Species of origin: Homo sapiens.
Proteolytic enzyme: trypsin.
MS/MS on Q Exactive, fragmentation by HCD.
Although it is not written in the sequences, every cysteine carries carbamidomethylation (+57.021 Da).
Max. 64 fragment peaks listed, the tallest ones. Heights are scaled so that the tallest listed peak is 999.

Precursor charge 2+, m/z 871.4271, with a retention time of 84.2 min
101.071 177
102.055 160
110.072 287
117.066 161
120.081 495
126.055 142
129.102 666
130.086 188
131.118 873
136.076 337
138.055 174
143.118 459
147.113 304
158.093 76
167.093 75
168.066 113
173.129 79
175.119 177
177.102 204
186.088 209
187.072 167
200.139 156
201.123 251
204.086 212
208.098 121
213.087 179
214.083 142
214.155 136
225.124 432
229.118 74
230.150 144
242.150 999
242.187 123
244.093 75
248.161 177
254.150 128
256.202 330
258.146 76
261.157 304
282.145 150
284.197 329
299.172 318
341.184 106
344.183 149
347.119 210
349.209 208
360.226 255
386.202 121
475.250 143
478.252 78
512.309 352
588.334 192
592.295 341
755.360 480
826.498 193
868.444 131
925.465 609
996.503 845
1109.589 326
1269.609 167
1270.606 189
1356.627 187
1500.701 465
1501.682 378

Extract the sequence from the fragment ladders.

The 2+ precursor at m/z 871.4271 corresponds to a neutral mass of 1740.840 Da.

y-ion ladder, read starting at the C-terminus, from H2O plus a proton (19.018):
y1 147.113: +128.095 = K
y2 248.161: +101.048 = T
y3 349.209: +101.048 = T
y4 478.252: +129.043 = E
y5 592.295: +114.043 = N
y6 755.360: +163.065 = Y
y7 868.444: +113.084 = L/I
y8 925.465: +57.021 = G
y9 996.503: +71.038 = A
y10 1109.589: +113.086 = L/I
y11 1269.609: +160.020 = C(+57.02)
y? 1500.701: +231.092 = residues left unassigned
Subtract the last y ion from the whole peptide (MH+): 241.15 = a mass that would fit L/I + Q

From a start of one proton (1.007), the b ions read from the N-terminal end:
b2 242.150: +241.143 = a mass that would fit L/I + Q
b3 299.172: +57.022 = G
b4 386.202: +87.030 = S

Across the two ladders, b 386.202 to the complement of y 1269.609: 87.04 = S

What the steps support is [241.143]GSSCLAGLYNETTK; they leave the rest open. I and L are not distinguished.

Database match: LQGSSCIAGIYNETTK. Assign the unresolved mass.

241.143 = LQ (calculated 241.143)
Total: 1740.835 Da calculated, 1740.840 Da from the precursor.

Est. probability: 99%
Assignments:
- 101.071: imm(Q)
- 102.055: imm(E)
- 129.102: y1-H2O
- 130.086: y1-NH3
- 136.076: imm(Y)
- 147.113: y1
- 158.093: int QG-CO
- 186.088: int QG
- 214.155: a2
- 225.124: b2-NH3
- 230.150: y2-H2O
- 242.150: b2
- 244.093: int NE
- 248.161: y2
- 282.145: b3-NH3
- 299.172: b3
- 349.209: y3
- 386.202: b4
- 478.252: y4
- 592.295: y5
- 755.360: y6
- 868.444: y7
- 925.465: y8
- 996.503: y9
- 1109.589: y10
- 1269.609: y11
- 1270.606: y11 isotope
- 1500.701: y14